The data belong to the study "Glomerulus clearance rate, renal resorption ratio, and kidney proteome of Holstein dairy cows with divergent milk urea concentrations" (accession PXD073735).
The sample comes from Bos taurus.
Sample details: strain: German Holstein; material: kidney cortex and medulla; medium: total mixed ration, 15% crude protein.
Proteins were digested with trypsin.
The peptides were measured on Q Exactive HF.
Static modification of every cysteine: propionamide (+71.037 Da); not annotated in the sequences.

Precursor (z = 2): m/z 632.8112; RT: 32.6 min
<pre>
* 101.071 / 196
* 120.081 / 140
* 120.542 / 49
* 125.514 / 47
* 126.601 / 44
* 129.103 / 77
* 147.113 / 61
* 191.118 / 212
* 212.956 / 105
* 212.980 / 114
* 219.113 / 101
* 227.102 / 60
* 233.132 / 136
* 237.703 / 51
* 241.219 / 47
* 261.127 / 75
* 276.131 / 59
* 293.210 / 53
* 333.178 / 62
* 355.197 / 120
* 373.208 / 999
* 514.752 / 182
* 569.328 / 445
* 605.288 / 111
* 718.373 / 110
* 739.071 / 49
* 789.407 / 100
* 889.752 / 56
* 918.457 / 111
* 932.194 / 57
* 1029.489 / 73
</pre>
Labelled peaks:
immonium Q: 101.071
immonium F: 120.081
y(1)-18: 129.103
y(1): 147.113
a(2): 191.118
b(2): 219.113
y(3): 333.178
y(10)-18(2+): 514.752
y(6): 605.288
y(7): 718.373
y(8): 789.407
y(9): 918.457
y(10)-17: 1029.489
Proposed sequence: AFQEALNSAGEK [99%]
Molecular formula: C54H85N15O20 | Calculated monoisotopic mass: 1263.6095 Da | Precursor error: -1.3 ppm | Matched intensity: 37% | Bonds covered: 7 of 11 | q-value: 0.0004 | Residues the ladder does not order: A1-F2, N7-A9, G10-E11